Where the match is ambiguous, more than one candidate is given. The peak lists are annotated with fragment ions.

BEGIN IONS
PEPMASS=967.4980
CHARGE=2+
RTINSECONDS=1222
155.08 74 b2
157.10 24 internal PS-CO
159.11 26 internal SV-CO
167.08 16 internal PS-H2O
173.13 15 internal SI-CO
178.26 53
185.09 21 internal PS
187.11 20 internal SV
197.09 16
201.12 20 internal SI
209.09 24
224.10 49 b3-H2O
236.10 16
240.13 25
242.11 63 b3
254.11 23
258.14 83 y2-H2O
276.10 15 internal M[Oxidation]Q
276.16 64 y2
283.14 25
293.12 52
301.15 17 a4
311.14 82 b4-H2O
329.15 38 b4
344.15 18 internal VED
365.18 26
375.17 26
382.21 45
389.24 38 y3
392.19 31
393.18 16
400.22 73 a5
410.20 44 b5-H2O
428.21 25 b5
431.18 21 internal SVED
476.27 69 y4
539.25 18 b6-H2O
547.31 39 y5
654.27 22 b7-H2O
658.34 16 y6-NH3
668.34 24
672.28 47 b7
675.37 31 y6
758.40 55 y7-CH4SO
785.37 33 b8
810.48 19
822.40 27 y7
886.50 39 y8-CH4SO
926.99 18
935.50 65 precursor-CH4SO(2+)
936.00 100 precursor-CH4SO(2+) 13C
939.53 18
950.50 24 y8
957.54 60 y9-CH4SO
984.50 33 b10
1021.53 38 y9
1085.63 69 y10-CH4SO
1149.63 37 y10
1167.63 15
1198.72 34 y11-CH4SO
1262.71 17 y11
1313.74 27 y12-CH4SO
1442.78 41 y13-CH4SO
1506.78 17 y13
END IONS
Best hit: GPSSVEDIKAKM[Oxidation]QASIEK - 0.99
Monoisotopic mass: 1932.9826 Da; Precursor mass error: -0.6 ppm; Backbone bonds with an ion: 14 of 17; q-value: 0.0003; Protein: Nucleophosmin (NPM1, P06748); Taxon: Homo sapiens

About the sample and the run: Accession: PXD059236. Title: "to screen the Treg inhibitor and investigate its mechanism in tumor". The origin of the sample is Homo sapiens. Sample conditions: strain: HEK293T expressing RUNX1-Clu-Myc; genotype: overexpression of RUNX1-Clu-Myc; treatment: MG132 then Lanatoside C; dose: MG132 5 µM; time: MG132 1 h, then Lanatoside C 6 h. The digesting enzyme was trypsin. For these measurements the instrument was Orbitrap Fusion Lumos and fragmentation was done by HCD.